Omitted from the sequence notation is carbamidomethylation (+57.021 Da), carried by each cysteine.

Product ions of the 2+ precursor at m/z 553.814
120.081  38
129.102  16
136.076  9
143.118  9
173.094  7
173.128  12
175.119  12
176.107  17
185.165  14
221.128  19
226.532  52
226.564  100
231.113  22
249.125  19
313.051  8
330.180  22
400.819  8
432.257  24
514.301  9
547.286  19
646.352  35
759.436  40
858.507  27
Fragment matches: 120.081 = immonium F, 175.119 = y1, 221.128 = a2, 231.113 = b2-18, 249.125 = b2, 330.180 = b3-18, 432.257 = y4, 547.286 = y5, 646.352 = y6, 759.436 = y7, 858.507 = y8
Best hit: FTVLVDSGIR
Conf.: confident, 99%
Lower-ranked matches: n/a
Mods: none; Formula: C50H83N13O15; Monoisotopic mass: 1105.6132 Da; Share of listed intensity explained: 52%; Bond coverage: 6 of 9; Protein match: FMN hydroxy acid dehydrogenase domain-containing protein (FOMPIDRAFT_1023862, S8E6K3); Position in protein: 358-367

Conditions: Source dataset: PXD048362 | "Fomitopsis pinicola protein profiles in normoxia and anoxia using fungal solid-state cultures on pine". Sample origin: Fomitopsis pinicola. Protease used: trypsin. Acquisition instrument: Orbitrap Exploris 480.